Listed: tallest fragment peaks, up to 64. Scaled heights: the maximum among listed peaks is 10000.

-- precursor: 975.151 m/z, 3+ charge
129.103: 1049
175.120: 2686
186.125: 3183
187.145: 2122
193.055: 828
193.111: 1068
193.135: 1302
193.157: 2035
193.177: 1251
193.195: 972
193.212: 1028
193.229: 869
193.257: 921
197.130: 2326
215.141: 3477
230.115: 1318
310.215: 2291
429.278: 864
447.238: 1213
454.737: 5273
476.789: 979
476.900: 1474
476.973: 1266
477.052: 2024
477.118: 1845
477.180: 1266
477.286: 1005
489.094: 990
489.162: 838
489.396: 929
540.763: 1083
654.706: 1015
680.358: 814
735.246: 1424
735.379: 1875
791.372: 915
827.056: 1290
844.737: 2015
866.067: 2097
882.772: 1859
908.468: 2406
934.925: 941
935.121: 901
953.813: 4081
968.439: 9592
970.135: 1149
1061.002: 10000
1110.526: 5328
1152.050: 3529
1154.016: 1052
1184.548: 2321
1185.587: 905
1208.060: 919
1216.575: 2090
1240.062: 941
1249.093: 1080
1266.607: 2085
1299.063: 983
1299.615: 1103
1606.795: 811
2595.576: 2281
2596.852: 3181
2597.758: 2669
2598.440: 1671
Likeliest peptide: LTLTQM[+15.9949]VGKPEELEEEGDVEEGYRR
Confidence in the match: 90%
Lower-ranked matches: -
Chemical formula: C123H199N33O47S
Backbone bonds with an ion: 9 of 24
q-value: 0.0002
Order not fixed by the main ion series: L1-T2, L3-T4, Q5-M6, G8-K9, P10-E16, G17-D18, V19-E20, E21-R24
Marked peaks: y1 175.120, y5 680.358, y7 908.468, y7^2+ 454.737, y9^2+ 540.763, y16^2+ 968.439, y18^2+ 1061.002, y19^2+ 1110.526, b2 215.141, b4 429.278, b2-H2O 197.130, b3-H2O 310.215, a2 187.145, p-CH4SO^3+ 953.813

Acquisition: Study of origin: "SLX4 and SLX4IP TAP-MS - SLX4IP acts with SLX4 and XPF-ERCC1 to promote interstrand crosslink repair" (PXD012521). The sample originates from Homo sapiens. Sample details: strain: HEK293T; material: cells; treatment: mitomycin C; dose: 100 ng/ml; time: 24 h; extract: tandem affinity purification (streptavidin and S-protein beads). Protein digestion was performed with trypsin. Fragment spectra were generated by HCD and measured on Q Exactive.